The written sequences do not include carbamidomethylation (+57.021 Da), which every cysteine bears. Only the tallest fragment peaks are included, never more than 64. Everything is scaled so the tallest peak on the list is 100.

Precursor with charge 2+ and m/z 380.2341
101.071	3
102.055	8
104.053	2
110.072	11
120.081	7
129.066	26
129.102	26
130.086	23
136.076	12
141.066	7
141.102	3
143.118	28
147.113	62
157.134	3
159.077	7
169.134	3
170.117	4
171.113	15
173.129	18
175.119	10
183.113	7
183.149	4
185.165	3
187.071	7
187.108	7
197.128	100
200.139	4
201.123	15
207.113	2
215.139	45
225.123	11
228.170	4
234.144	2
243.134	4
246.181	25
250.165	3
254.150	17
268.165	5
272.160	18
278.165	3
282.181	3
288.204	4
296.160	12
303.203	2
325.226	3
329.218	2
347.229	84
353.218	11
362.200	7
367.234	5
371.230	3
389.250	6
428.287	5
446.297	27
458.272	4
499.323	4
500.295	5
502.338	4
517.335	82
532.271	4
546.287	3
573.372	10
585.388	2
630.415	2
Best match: EIAVTVK
Probability correct: 99%
Competing matches: n/a
Mods: none | Chemical formula: C34H62N8O11 | Calculated mass: 758.4538 Da | Mass error: -0.2 ppm | Intensity explained: 64% | Bonds covered: 6 of 6 | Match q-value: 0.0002 | Precursor neutral mass: 758.454 Da | Stretches of unproven order: none
What each peak is: 147.113: y1+; 246.181: y2+; 347.229: y3+; 446.297: y4+; 517.335: y5+; 630.415: y6+; 243.134: b2+; 129.102: y1-H2O+; 130.086: y1-NH3+; 228.170: y2-H2O+; 329.218: y3-H2O+; 428.287: y4-H2O+; 499.323: y5-H2O+; 250.165: y5-H2O++; 225.123: b2-H2O+; 296.160: b3-H2O+; 102.055: a1+; 215.139: a2+; 371.230: parent-H2O++; 143.118: int. AV-CO; 171.113: int. AV; 173.129: int. VT-CO; 183.113: int. VT-H2O; 201.123: int. VT; 254.150: int. AVT-H2O; 272.160: int. AVT

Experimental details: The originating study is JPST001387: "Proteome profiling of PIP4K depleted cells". In terms of species, the sample is from Homo sapiens. Sample details: strain: U2OS; material: cells. Peptides were generated by digestion with trypsin. The mass spectrometer used for acquisition was Q Exactive.